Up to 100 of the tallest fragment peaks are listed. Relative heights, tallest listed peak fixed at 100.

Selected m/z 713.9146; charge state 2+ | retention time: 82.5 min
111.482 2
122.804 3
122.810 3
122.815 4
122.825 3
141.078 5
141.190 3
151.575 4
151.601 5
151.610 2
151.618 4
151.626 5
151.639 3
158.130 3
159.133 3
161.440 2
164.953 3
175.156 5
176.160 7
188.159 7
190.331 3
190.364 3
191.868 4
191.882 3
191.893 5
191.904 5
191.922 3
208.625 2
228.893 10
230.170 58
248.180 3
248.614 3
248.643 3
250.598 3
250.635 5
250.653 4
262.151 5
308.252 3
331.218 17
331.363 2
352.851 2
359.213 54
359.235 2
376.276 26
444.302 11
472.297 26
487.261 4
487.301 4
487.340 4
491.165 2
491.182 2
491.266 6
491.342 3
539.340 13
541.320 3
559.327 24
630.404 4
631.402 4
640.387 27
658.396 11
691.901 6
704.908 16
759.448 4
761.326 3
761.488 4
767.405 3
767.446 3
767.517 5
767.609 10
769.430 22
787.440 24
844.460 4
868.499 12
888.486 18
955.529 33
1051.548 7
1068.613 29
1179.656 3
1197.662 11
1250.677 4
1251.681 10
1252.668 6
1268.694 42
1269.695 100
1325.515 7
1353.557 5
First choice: (tmt)-EISVETYK(tmt) (confidence 0.99)
Modifications: a TMT 6/10/11-plex tag on the N-terminus and a TMT 6/10/11-plex tag on K8
Calculated mass: 1425.8121 Da
Bonds covered: 7 of 7
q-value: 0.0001
Matched peaks:
y1 376.276
y2 539.340
y3 640.387
y4 769.430
y5 868.499
y6 955.529
y7 1068.613
b1 359.213
b2 472.297
b3 559.327
b4 658.396
b5 787.440
b6 888.486
b7 1051.548
b3-H2O 541.320
a1 331.218
a2 444.302
a4 630.404
a5 759.448
p-H2O++ 704.908
cleaved tag 230.170

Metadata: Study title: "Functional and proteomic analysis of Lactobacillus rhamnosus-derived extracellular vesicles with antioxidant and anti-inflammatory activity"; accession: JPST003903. Derived from Lacticaseibacillus rhamnosus. Cleaved with trypsin. These are HCD spectra.